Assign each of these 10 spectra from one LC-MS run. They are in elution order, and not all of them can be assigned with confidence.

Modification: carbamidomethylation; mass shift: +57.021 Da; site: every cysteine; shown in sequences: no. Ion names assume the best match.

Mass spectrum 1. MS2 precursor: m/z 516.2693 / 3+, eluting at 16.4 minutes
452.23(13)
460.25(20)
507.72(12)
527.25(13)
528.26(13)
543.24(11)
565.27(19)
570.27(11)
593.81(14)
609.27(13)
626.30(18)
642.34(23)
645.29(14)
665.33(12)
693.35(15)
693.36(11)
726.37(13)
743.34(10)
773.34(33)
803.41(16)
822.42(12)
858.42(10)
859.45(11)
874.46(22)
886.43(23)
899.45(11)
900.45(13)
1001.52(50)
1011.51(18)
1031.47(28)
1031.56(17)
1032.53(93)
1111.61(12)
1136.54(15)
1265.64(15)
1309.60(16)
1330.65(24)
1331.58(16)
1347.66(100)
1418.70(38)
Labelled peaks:
565.27: y(5)
693.36: y(6) +K
1347.66: y(12)
1418.70: y(13) +A
726.37: b(7)
665.33: b(12)^2+
803.41: y(7)-18
1330.65: y(12)-17
527.25: int. PLSND
ID: KAPLSNDQKAEM[Oxidation]AK - highly likely, 90%

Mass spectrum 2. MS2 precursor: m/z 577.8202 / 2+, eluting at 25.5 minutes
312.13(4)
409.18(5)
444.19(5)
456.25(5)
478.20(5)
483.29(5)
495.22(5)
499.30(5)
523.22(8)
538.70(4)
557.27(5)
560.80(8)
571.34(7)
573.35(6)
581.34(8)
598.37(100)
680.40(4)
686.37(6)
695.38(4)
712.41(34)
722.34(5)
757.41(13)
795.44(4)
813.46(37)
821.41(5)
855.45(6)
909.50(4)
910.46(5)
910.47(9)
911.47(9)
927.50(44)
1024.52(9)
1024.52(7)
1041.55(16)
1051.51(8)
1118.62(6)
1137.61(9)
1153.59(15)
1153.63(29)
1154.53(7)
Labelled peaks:
598.37: y(5)
712.41: y(6) +N
813.46: y(7) +T
927.50: y(8) +N
1041.55: y(9) +N
557.27: b(5)
581.34: y(5)-17
909.50: y(8)-18
910.47: y(8)-17
1024.52: y(9)-17
911.47: y(8)-17 isotope
ID: LNNTNPNVLR - almost certain, 99%

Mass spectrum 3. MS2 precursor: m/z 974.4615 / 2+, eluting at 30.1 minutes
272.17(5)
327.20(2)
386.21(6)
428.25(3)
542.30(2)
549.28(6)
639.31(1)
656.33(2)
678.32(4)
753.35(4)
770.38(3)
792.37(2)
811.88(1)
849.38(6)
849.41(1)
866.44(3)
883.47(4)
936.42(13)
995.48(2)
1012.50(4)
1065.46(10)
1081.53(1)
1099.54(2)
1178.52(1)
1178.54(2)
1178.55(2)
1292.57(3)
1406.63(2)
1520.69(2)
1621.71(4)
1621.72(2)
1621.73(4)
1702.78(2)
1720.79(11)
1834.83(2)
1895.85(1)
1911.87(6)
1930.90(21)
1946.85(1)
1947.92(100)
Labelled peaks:
272.17: y(2) +PR
386.21: y(3) +N
549.28: y(4) +Y
678.32: y(5) +E
792.37: y(6) +N
849.38: y(7) +G
936.42: y(8) +S
1065.46: y(9) +E
1178.54: y(10) +L
1292.57: y(11) +N
1406.63: y(12) +N
1520.69: y(13) +N
1621.72: y(14) +T
1720.79: y(15) +V
1834.83: y(16) +N
327.20: b(3) +INV
428.25: b(4) +T
542.30: b(5) +N
656.33: b(6) +N
770.38: b(7) +N
883.47: b(8) +L
1012.50: b(9) +E
1099.54: b(10) +S
1702.78: y(15)-18
639.31: b(6)-17
753.35: b(7)-17
866.44: b(8)-17
995.48: b(9)-17
1081.53: b(10)-18
1947.92: precursor
ID: INVTNNNLESGNEYNPR - almost certain, 99%

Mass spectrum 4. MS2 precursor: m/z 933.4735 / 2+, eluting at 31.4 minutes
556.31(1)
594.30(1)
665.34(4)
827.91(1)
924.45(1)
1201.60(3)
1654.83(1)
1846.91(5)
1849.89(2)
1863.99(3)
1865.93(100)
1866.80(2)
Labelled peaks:
1201.60: y(11)
594.30: b(6)
665.34: b(7) +A
924.45: precursor-18^2+
1865.93: precursor
ID: HAGTVQAPTAEMALQNAR - about even, 60%

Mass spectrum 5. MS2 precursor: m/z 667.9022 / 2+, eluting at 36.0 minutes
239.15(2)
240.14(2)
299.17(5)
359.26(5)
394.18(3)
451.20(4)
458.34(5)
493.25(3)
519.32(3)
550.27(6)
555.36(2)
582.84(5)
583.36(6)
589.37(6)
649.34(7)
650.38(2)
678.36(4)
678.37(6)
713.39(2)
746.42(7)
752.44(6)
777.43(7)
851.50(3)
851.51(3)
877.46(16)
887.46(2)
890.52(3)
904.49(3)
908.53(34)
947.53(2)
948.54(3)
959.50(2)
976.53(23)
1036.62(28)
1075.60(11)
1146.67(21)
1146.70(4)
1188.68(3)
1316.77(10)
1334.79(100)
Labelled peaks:
359.26: y(3) +VIK
458.34: y(4) +V
589.37: y(5) +M
752.44: y(6) +Y
851.51: y(7) +V
908.53: y(8) +G
1036.62: y(9) +K
582.84: y(10)^2+ +Q
299.17: b(3) +GLQ
583.36: b(6) +KGV
746.42: b(7) +Y
877.46: b(8) +M
976.53: b(9) +V
1075.60: b(10) +V
1188.68: b(11) +I
959.50: b(9)-17
555.36: a(6)
948.54: a(9)
1334.79: precursor
394.18: int. VYM
451.20: int. GVYM
493.25: int. VYMV
ID: GLQKGVYMVVIK - almost certain, 99%

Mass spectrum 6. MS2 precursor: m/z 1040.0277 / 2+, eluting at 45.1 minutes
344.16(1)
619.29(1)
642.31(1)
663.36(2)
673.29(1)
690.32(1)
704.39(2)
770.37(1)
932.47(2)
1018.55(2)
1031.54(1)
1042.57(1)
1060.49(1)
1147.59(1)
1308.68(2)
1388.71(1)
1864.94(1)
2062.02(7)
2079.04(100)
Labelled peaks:
704.39: y(6)
1018.55: y(9) +NSL
1147.59: y(10) +E
932.47: y(17)^2+
344.16: b(4)
619.29: b(6) +QF
690.32: b(7) +A
673.29: b(7)-17
2079.04: precursor
ID: NTGAQFAELENSLSNKLDK - highly likely, 90%
From protein: Gliding motility protein GldL (gldL, A0A3M7LC09)
Species: Chryseobacterium nematophagum

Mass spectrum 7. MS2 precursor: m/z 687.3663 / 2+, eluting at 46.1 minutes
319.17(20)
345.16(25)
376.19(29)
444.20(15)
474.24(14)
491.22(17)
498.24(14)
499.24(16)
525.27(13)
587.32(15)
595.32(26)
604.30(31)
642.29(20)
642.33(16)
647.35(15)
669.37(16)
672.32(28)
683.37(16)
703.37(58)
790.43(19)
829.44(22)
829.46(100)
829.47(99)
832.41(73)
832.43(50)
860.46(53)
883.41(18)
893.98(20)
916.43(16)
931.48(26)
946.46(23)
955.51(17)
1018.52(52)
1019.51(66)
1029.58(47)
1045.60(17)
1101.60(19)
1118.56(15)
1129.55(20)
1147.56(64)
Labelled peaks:
829.46: y(7)
1029.58: y(9) +SI
345.16: b(3) +NMV
642.33: b(6) +SIP
ID: NMVSIPLETEIK - highly likely, 90%
From protein: RHS repeat protein (D1632_08340, A0A3M7LBP5)
Species: Chryseobacterium nematophagum
Probable second peptide in the scan: NIESVEVIDGSGR, 2+, precursor 687.85. Ions: y(3) 319.17, y(4) 376.19, y(5) 491.22, b(6) 672.32, y(7) 703.37, y(8) 832.41, y(9) 931.48, y(10) 1018.52, y(11) 1147.56

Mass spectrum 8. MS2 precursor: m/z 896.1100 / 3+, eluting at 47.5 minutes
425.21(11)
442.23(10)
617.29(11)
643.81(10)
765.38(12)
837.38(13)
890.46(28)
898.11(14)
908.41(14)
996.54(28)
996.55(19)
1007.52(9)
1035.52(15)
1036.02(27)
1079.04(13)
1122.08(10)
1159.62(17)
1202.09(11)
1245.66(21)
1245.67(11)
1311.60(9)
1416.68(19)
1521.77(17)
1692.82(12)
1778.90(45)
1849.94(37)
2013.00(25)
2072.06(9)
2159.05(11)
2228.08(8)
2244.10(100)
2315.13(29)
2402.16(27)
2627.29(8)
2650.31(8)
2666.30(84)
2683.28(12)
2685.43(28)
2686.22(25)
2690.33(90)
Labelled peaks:
1035.52: y(9)
1245.66: y(11) +PI
1521.77: y(13) +FE
1778.90: y(16) +GTV
1849.94: y(17) +A
2013.00: y(18) +Y
1079.04: y(20)^2+ +SG
2244.10: y(21) +S
2315.13: y(22) +A
2402.16: y(23) +S
617.29: b(7)
837.38: b(9) +GY
908.41: b(10) +A
ID: LGNSASSGYAGTVFEPINEFKGDVAR - highly likely, 90%
From protein: T9SS C-terminal target domain-containing protein (D1632_07300, A0A3M7LBS7)
Species: Chryseobacterium nematophagum

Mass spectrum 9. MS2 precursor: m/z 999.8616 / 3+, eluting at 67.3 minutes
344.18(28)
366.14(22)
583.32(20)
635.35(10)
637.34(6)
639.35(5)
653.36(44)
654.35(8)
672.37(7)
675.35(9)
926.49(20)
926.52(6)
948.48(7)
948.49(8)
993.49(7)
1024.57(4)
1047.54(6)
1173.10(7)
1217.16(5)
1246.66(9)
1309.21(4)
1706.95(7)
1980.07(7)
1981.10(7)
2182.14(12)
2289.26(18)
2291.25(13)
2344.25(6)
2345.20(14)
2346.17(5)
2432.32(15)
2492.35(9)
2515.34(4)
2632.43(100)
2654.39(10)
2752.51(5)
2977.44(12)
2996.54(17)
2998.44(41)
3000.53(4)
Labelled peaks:
2344.25: y(21)
583.32: b(5)
654.35: b(6) +A
948.49: b(17)^2+
2492.35: b(22)
1246.66: b(22)^2+
993.49: y(18)-17^2+
637.34: b(6)-17
ID: QIVNQAKNVSNIIWTADQINQLNASSK - about even, 60%

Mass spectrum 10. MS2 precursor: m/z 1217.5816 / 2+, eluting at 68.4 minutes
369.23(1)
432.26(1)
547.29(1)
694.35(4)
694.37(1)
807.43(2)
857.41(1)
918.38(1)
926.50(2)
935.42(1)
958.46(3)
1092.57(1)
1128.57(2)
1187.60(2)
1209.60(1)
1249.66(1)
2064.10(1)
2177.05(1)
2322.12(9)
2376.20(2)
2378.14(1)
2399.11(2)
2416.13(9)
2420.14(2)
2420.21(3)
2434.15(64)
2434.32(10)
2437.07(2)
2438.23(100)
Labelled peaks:
432.26: y(4)
547.29: y(5) +D
694.35: y(6) +F
807.43: y(7) +L
1249.66: y(12)
2177.05: y(20)
935.42: b(8)
918.38: b(8)-17
2434.15: precursor
ID: QEFSVTNESYSAGNLLFDGTVR - highly likely, 90%

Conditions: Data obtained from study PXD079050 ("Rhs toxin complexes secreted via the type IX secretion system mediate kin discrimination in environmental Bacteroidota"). Sample source (organism): Chryseobacterium nematophagum. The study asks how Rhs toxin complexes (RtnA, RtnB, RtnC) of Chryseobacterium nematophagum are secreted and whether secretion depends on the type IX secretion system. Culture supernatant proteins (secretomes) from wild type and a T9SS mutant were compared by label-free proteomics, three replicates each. Sample conditions: material: culture supernatant (secreted proteins); genotype: wild type; time: overnight culture; extract: TCA precipitation. enzyme=trypsin. Measured on timsTOF HT.